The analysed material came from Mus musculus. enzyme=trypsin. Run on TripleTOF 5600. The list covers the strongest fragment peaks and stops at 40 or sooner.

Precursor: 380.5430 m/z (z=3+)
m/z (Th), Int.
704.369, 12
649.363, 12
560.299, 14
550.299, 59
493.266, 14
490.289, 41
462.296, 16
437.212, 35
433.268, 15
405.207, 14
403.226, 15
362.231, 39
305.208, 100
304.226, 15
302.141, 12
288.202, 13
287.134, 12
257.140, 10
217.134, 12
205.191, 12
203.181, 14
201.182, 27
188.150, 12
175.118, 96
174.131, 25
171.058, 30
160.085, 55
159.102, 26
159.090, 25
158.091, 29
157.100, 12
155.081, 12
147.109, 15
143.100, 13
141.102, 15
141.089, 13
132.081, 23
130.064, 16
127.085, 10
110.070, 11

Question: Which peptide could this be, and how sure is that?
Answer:
- [+304.2054]-MGPFVER (0.99)

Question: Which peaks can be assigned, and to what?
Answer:
intact tag 305.21
y1 175.12
y4 550.30
y1-NH3 158.09
y3 403.23
b2 493.27
y2-NH3 287.13
y6 704.37

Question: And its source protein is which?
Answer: EH domain-containing protein 2 (Ehd2, Q8BH64), residues 419 to 425.